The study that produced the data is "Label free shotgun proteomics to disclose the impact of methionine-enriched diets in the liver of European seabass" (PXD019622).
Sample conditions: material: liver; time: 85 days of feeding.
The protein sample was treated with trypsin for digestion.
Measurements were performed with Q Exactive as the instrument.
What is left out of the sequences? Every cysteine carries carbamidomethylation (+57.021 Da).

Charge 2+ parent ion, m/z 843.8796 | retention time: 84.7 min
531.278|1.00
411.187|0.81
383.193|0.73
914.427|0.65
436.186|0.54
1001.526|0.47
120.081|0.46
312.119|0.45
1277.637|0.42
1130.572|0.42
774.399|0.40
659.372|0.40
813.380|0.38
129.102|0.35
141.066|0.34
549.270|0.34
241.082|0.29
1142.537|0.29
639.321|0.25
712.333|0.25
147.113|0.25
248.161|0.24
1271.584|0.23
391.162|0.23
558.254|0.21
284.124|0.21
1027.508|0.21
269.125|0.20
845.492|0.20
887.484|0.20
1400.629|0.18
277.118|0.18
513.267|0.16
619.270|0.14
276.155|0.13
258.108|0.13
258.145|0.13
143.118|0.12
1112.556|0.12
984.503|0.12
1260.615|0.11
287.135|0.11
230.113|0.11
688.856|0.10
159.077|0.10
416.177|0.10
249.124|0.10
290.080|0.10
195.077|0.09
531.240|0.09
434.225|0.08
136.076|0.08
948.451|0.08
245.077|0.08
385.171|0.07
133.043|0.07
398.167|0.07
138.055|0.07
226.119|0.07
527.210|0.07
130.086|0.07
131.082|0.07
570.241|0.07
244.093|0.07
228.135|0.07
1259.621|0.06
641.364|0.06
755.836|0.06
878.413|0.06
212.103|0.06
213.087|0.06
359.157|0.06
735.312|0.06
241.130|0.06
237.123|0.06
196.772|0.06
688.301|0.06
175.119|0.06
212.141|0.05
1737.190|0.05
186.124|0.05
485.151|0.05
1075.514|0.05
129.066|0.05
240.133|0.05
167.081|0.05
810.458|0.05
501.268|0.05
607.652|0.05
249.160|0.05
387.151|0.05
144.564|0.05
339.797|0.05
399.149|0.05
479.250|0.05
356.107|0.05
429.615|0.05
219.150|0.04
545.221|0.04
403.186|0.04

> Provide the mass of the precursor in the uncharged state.
Subtract 1.00728 from the m/z and multiply the result by 2: 1685.745 Da.

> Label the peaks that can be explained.
147.113	y1 +K
276.155	y2 +E
436.186	y3 +C
549.270	y4 +L
712.333	y5 +Y
813.380	y6 +T
914.427	y7 +T
1027.508	y8 +L
1142.537	y9 +D
1271.584	y10 +E
1400.629	y11 +E
159.077	b2 +GT
287.135	b3 +Q
416.177	b4 +E
545.221	b5 +E
129.102	y1-H2O
130.086	y1-NH3
258.145	y2-H2O
755.836	y12-H2O++
141.066	b2-H2O
269.125	b3-H2O
398.167	b4-H2O
399.149	b4-NH3
527.210	b5-H2O
131.082	a2
359.157	int(TQE)
387.151	int(QEE)
479.250	int(LTTY)
133.043	immonium C(cam)
136.076	immonium Y

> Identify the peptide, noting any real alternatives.
#1 GTQEEDLTTYLCEK	near certain, 99%

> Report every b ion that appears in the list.
b2, b3, b4 and b5.